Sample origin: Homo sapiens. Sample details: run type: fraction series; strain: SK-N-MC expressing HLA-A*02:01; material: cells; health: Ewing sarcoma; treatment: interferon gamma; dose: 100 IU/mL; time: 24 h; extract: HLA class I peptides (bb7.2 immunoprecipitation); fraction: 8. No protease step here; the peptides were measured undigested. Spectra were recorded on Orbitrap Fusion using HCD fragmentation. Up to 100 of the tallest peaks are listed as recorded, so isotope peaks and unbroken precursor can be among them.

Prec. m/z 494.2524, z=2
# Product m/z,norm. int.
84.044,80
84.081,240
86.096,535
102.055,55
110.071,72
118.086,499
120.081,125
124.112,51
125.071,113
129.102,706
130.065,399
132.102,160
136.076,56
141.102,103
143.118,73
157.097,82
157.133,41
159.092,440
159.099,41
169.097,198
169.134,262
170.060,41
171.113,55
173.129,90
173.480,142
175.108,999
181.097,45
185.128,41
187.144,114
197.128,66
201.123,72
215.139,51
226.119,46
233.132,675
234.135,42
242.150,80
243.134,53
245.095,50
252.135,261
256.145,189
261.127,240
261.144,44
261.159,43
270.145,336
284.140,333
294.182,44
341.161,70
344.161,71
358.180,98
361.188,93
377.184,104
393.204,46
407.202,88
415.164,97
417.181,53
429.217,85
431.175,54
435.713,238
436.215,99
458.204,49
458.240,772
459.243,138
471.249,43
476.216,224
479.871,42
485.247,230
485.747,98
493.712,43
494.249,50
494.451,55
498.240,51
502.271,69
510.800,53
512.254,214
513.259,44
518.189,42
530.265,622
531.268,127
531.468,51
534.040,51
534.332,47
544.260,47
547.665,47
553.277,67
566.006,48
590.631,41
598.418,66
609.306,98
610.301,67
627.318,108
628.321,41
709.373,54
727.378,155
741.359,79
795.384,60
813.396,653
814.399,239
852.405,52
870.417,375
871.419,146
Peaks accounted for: y1 118.086, y2 175.108, y3 361.188, y4 458.240, y7 727.378, b2 261.127, b3 358.180, b4 429.217, b5 530.265, b6 627.318, b7 813.396, b8 870.417, y2-18 157.097, y7-18 709.373, b2-64 197.128, b3-64 294.182, b5-18 512.254, b6-18 609.306, b7-18 795.384, b8-18 852.405, a2 233.132, a5 502.271, parent-18^2+ 485.247, parent^2+ 494.249, PA-28 internal 141.102, PA internal 169.097, PAT-18 internal 252.135, PW-28 internal 256.145, PAT internal 270.145, PW internal 284.140, PWG internal 341.161, PATPW internal 553.277, PATPWG internal 610.301, imm. L/I 86.096, imm. W 159.092, a2 iso1 234.135, y4 iso1 459.243, parent-18^2+ iso1 485.747, b5-18 iso1 513.259, b5 iso1 531.268, b6 iso1 628.321, b7 iso1 814.399, b8 iso1 871.419
Top hit: M(ox)LPATPWGV
Estimated confidence: 99%
Next best: none close
Matched intensity: 65%
Cleavages seen: 7 of 8
From protein: Bifunctional methylenetetrahydrofolate dehydrogenase/cyclohydrolase, mitochondrial (MTHFD2, P13995)
Species: Homo sapiens
Stretches of unproven order: M1-L2